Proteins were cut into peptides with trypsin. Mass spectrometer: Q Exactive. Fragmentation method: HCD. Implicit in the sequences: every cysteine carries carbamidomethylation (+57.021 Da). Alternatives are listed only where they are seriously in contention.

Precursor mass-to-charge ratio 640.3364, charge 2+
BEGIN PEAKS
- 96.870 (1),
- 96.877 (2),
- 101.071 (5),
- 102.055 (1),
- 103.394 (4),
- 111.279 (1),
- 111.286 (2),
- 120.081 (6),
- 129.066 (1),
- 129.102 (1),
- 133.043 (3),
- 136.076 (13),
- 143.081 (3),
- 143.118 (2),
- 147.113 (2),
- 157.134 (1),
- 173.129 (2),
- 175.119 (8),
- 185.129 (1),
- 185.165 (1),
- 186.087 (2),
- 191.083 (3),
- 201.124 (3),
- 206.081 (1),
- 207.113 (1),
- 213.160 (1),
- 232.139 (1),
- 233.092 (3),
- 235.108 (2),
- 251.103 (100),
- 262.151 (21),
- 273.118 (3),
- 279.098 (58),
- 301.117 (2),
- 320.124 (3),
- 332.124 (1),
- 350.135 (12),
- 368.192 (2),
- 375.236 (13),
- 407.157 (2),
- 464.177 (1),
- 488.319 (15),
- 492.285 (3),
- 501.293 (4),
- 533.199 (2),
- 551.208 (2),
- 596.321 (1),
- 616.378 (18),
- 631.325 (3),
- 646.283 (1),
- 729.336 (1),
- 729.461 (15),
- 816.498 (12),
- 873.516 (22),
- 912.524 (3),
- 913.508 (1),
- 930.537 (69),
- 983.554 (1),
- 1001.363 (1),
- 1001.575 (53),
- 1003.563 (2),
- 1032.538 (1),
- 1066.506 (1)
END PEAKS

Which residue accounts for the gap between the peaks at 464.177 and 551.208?
The spacing of 87.031 matches serine (S), whose residue mass is 87.032.

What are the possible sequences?
DYAGGSLQLISR (0.99)

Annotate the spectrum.
mz,ion
251.103,a(2)+
930.537,y(9)+
279.098,b(2)+
1001.575,y(10)+
873.516,y(8)+
262.151,y(2)+
616.378,y(5)+
729.461,y(6)+
488.319,y(4)+
136.076,immonium Y
375.236,y(3)+
350.135,b(3)+
816.498,y(7)+
175.119,y(1)+
101.071,immonium Q
501.293,y(10)++
201.124,internal SL
631.325,p-H2O++
273.118,internal AGGS
492.285,y(10)-H2O++
912.524,y(9)-H2O+
235.108,internal YA
186.087,internal AGG
407.157,b(4)+
173.129,internal SL-CO
533.199,b(6)-H2O+
551.208,b(6)+
129.066,internal AG
207.113,internal YA-CO
464.177,b(5)+
332.124,b(3)-H2O+
913.508,y(9)-NH3+
646.283,b(7)-H2O+

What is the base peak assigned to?
At m/z 251.103 the ion is a(2)+, which denotes the first 2 residues (DY), charge 1+, minus CO.

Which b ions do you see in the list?
b2, b3, b4, b5 and b6.

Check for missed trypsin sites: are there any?
Zero.